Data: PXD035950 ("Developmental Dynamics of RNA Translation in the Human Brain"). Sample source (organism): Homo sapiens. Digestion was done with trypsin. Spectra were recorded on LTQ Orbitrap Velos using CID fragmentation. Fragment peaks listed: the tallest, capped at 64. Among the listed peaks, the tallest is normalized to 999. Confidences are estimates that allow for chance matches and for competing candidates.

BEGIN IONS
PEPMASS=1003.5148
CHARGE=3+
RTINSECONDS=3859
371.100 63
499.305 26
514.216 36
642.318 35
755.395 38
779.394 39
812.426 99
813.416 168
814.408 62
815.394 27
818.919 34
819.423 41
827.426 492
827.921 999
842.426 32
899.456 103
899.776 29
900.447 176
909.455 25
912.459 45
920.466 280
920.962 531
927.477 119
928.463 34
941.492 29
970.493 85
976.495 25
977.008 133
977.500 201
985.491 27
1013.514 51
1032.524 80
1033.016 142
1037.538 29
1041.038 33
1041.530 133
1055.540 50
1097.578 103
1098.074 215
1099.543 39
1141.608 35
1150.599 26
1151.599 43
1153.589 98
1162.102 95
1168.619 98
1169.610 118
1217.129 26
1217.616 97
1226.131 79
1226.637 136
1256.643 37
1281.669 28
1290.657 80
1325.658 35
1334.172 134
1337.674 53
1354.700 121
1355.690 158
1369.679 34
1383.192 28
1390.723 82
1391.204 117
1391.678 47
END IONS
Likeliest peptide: VELSEQQLQLWPSDVDKLSPTDN[+0.9840]LPR [likely]
Observed mass: 3007.523 Da
Peak identities:
- 514.216: internal-PSDVD
- 779.394: y14++
- 813.416: y7+
- 814.408: b7+
- 818.919: y15-H2O++
- 819.423: y15-H2O++ isotope
- 827.921: y15++
- 900.447: y8+
- 909.455: b8-H2O+
- 912.459: y16-NH3++
- 920.962: y16++
- 927.477: b8+
- 970.493: y25+++
- 977.500: y17++
- 1013.514: y9+
- 1032.524: y18-H2O++
- 1033.016: y18-NH3++
- 1037.538: b9-H2O+
- 1041.530: y18++
- 1055.540: b9+
- 1098.074: y19++
- 1141.608: y10+
- 1150.599: b10-H2O+
- 1151.599: b10-NH3+
- 1153.589: y20-NH3++
- 1162.102: y20++
- 1168.619: b10+
- 1217.129: y21-H2O++
- 1217.616: y21-NH3++
- 1226.131: y21++
- 1226.637: y21++ isotope
- 1256.643: y11+
- 1281.669: y22-H2O++
- 1290.657: y22++
- 1325.658: y23-NH3++
- 1334.172: y23++
- 1337.674: b11-NH3+
- 1354.700: b11+
- 1390.723: y24++